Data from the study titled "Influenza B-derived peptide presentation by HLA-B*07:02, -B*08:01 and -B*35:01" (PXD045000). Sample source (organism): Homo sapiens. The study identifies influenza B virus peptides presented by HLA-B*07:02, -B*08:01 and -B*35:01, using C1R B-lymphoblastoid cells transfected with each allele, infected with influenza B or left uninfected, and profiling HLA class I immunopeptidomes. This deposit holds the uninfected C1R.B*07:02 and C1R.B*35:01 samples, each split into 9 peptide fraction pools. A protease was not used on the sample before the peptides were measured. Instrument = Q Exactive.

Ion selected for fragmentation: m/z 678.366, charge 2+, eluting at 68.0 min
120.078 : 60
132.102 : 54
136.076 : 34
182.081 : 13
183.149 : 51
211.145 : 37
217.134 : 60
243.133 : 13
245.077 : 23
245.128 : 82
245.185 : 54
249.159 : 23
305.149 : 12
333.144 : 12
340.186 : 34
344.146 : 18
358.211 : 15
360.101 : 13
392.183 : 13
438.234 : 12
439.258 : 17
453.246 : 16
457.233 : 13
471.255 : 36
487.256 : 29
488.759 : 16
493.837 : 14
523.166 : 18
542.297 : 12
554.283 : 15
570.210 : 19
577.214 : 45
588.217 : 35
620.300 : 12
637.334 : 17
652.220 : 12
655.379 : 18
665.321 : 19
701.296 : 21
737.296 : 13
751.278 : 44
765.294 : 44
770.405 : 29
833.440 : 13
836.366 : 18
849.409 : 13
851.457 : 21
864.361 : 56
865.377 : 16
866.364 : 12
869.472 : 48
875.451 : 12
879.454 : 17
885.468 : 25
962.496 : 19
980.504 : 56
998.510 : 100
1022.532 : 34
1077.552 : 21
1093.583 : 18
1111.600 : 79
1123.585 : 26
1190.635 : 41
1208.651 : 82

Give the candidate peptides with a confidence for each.
FPIEVDLAHTTL
Probability: 0.99
Lower-ranked matches: none

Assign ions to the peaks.
ion	m/z
y(9)	998.510
b(2)	245.128
y(11)	1208.651
y(10)	1111.600
a(2)	217.134
y(9)-H2O	980.504
y(1)	132.102
internal PI-CO	183.149
y(8)	869.472
y(11)-H2O	1190.635
internal PI	211.145
y(4)	471.255
b(9)	1022.532
internal PIE	340.186
b(4)	487.256
y(7)	770.405
b(10)	1123.585
b(8)	885.468
y(8)-H2O	851.457
y(10)-H2O	1093.583
internal EVD	344.146
y(6)	655.379
internal PIEV	439.258
y(4)-H2O	453.246
b(3)	358.211
internal PIEVD	554.283
internal IE	243.133
y(5)	542.297

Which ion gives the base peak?
The peak at m/z 998.510 belongs to y(9), i.e. the last 9 residues (EVDLAHTTL), charge 1+.

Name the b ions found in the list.
b2, b3, b4, b8, b9 and b10.

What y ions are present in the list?
y1, y4, y5, y6, y7, y8, y9, y10 and y11.

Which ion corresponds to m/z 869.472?
m/z 869.472 is identified as y(8), representing the last 8 residues (VDLAHTTL), charge 1+.